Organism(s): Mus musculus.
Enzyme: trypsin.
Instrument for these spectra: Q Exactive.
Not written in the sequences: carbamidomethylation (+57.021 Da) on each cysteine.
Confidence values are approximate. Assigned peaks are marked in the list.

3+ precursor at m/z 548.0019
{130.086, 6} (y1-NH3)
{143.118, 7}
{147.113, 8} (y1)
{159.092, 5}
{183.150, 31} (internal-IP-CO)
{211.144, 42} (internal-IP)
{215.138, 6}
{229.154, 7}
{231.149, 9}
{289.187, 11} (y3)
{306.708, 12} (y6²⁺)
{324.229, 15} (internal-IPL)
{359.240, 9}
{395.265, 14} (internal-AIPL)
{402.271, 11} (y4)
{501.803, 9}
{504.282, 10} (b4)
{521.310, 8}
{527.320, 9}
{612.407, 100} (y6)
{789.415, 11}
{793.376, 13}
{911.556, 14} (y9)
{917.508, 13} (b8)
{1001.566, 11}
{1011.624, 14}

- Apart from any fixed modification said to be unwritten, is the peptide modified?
  None to report.

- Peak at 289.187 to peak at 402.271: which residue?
  Spacing 113.084 -> leucine or isoleucine (L/I), residue mass 113.084.

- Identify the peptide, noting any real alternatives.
  KFDIKVDAIPLLAAK, probability 0.99

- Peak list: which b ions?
  b4 and b8.

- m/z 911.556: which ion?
  Ion: y9. m/z: 911.556. Corresponds to the last 9 residues (DAIPLLAAK), charge 1+.